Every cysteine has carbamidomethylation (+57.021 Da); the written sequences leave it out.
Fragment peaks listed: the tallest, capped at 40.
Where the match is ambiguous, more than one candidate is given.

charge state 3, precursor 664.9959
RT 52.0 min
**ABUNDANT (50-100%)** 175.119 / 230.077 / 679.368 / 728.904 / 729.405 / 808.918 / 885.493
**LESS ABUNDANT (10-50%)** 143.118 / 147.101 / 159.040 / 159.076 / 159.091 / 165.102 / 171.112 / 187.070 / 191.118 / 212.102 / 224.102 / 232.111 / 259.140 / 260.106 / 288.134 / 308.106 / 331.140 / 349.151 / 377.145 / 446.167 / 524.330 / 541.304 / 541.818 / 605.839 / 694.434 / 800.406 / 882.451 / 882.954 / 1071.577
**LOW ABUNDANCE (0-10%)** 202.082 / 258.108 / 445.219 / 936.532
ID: [Carbamyl]-DAFCVFEQNQGLPLRR, probability 0.90
Modifications: carbamylation on the N-terminus
Elemental formula: C86H133N27O26S
Theoretical neutral mass: 1991.9636 Da
Error: +1.1 ppm
Share of listed intensity explained: 71%
Source protein: Amine oxidase [copper-containing] 3 (AOC3, Q16853)
Location: 427-442
Precursor neutral mass: 1991.966 Da
Residues the ladder does not order: E7-R15
Assignments: [(143.118, "int(GL-CO)"), (159.040, "b1"), (171.112, "int(GL)"), (175.119, "y1"), (202.082, "a2"), (230.077, "b2"), (232.111, "int(CV-CO)"), (258.108, "int(EQ)"), (260.106, "int(CV)"), (308.106, "int(FC)"), (349.151, "a3"), (377.145, "b3"), (524.330, "y4-NH3"), (605.839, "y10++"), (679.368, "y11++"), (694.434, "y6-NH3"), (728.904, "y12++"), (729.405, "y12++ iso1"), (800.406, "y13-NH3++"), (808.918, "y13++"), (882.451, "y14++"), (882.954, "y14++ iso1"), (936.532, "y8-NH3")]

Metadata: The sample material stems from Homo sapiens. Conditions of this sample: material: lung tissue; clinical group: adjacent non-tumor lung; method: label-free LC-MS/MS, Q Exactive, basic reversed-phase fractionation; fraction: bRPLC fraction 02. Proteins were proteolysed with trypsin. Fragmented using HCD.